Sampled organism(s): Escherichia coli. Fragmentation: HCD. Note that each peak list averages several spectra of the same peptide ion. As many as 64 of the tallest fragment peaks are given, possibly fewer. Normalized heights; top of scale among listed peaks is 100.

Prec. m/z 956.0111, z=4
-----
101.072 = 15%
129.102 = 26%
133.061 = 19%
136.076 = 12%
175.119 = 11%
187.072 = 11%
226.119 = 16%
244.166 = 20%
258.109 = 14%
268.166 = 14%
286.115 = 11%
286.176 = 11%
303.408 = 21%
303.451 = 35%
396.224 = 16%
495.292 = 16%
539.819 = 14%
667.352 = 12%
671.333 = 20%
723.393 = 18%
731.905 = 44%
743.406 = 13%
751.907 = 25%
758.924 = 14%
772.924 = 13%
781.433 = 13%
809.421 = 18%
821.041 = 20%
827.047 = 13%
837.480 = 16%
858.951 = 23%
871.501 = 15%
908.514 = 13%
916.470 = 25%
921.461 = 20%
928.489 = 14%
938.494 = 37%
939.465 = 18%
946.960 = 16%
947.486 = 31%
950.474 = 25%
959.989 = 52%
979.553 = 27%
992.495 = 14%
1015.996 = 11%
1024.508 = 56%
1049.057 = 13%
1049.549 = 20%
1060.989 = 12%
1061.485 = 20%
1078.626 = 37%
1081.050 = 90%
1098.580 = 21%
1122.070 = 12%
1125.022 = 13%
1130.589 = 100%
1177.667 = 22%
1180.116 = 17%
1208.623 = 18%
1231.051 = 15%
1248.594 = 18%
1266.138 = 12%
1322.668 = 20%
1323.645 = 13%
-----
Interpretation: APQVVDKVAAVVNNGVVLESDVDGLM[Oxidation]QSVKLNAAQAR
Certainty: 99%
Theoretical neutral mass: 3820.0153 Da | Bond coverage: 21 of 36 | Protein match: Chaperone SurA (surA, P0ABZ6) | Location: 21-57 | Species: Escherichia coli | Residues whose order the peaks leave open: A1-V4, D6-V8, L25-V29, L31-A36
Peak assignments:
Imm-Q	101.072
y(1)	175.119
int PQ	226.119
int NNG	286.115
b(4)	396.224
b(5)	495.292
b(11)^2	539.819
y(13)^2	723.393
b(15)^2	731.905
y(7)	743.406
y(14)^2	751.907
b(16)-NH3^2	772.924
b(16)^2	781.433
y(15)^2	809.421
b(8)	837.480
y(16)^2	858.951
y(8)	871.501
b(9)	908.514
y(17)^2	916.470
y(18)^2	959.989
b(10)	979.553
y(19)-CH4SO^2	992.495
y(19)-NH3^2	1015.996
y(19)^2	1024.508
y(20)-CH4SO^2	1049.057
y(20)-CH4SO^2+i	1049.549
b(11)	1078.626
y(20)^2	1081.050
y(21)-CH4SO^2	1098.580
y(21)-NH3^2	1122.070
y(21)^2	1130.589
y(22)^2	1180.116
y(23)^2	1208.623
y(25)^2	1322.668